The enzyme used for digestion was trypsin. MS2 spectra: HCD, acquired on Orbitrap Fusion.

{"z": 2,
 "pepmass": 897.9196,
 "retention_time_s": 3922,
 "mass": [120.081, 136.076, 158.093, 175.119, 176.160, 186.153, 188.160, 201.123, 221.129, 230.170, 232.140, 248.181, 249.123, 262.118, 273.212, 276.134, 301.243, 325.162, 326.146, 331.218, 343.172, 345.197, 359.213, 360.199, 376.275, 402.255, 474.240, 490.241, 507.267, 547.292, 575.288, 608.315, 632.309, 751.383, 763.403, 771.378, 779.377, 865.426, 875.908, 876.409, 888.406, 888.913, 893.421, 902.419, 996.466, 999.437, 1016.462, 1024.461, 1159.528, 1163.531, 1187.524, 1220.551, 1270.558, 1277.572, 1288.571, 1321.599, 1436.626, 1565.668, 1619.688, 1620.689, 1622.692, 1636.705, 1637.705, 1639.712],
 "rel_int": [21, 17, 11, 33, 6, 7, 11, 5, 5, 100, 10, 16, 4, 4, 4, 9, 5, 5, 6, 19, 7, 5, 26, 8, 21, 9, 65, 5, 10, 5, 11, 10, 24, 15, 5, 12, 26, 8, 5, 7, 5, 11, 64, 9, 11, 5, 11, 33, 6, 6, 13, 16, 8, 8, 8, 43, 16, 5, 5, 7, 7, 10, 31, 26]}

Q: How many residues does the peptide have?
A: 13 residues.

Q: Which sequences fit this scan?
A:
  (tmt)-EDTGFNMYTFQGR (0.99)

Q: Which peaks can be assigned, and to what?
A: 120.081 Imm-F; 136.076 Imm-Y; 158.093 y_1-NH3; 175.119 y_1; 221.129 internal TF-CO; 230.170 intact tag; 232.140 y_2; 249.123 internal TF; 262.118 internal FN; 276.134 internal FQ; 331.218 a_1; 343.172 y_3-NH3; 359.213 b_1; 360.199 y_3; 474.240 b_2; 490.241 y_4-NH3; 507.267 y_4; 547.292 a_3; 575.288 b_3; 608.315 y_5; 632.309 b_4; 751.383 a_5; 771.378 y_6; 779.377 b_5; 865.426 a_6; 888.913 p-H2O++; 893.421 b_6; 902.419 y_7; 996.466 a_7; 999.437 y_8-NH3; 1016.462 y_8; 1024.461 b_7; 1159.528 a_8; 1163.531 y_9; 1187.524 b_8; 1220.551 y_10; 1270.558 b_9-H2O; 1288.571 b_9; 1321.599 y_11; 1436.626 y_12

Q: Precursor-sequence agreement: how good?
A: The calculated value is m/z 897.9196, and the resulting error is 0.0 ppm.

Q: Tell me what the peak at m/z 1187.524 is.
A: mz=1187.524; ion=b_8; description=the first 8 residues (EDTGFNMY), charge 1+